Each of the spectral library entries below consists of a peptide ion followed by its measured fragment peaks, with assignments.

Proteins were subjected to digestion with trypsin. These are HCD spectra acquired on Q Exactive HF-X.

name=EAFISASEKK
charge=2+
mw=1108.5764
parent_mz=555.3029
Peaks
110.0728,4.69%
114.0928,3.91%
120.0825,53.61% immonium F
126.0566,8.34%
129.1040,21.51% y1-18
130.0882,7.35% y1-17
138.0565,14.77%
143.1198,3.78%
147.1145,13.76% y1
155.0837,9.29%
168.0674,3.96%
173.0942,22.40% a2
175.1221,6.65%
183.0786,12.35% b2-18
186.0785,4.22%
201.0895,36.74% b2
203.1237,8.95%
204.0894,10.99%
219.1189,8.72%
231.1186,4.61%
233.1679,19.53% internal FI-28
240.1374,3.84%
247.1133,4.22%
254.1518,6.97%
261.1615,5.95% internal FI
263.1085,3.74%
275.2106,15.30% y2
282.1479,7.96%
300.9495,5.77%
302.1543,6.79%
318.1520,5.06%
330.1486,9.56% b3-18
348.1587,23.40% b3
365.1849,8.17%
375.1539,3.85% internal SASE
381.7244,6.34% y7^2+
383.1982,5.65%
415.2408,11.91%
443.2357,3.76% b4-18
455.2618,11.61% y8^2+
467.2369,4.28%
484.2679,13.04%
490.7776,5.53% y9^2+
491.2876,13.87% y4
512.2570,6.18%
530.2657,4.16% b5-18
537.2854,4.48%
538.2657,4.14%
545.8011,7.00%
546.2975,32.47% p-18^2+
561.2737,5.37%
562.3284,17.42% y5
598.3558,4.18%
631.3447,6.09% y6-18
649.3592,100.00% y6
654.3746,12.60%
655.3776,15.16%
703.3645,3.95%
725.4096,6.29%
726.4155,11.58%
762.4456,35.11% y7
827.4662,3.74%
862.4184,4.11%
909.5167,21.94% y8
Probability correct: 99%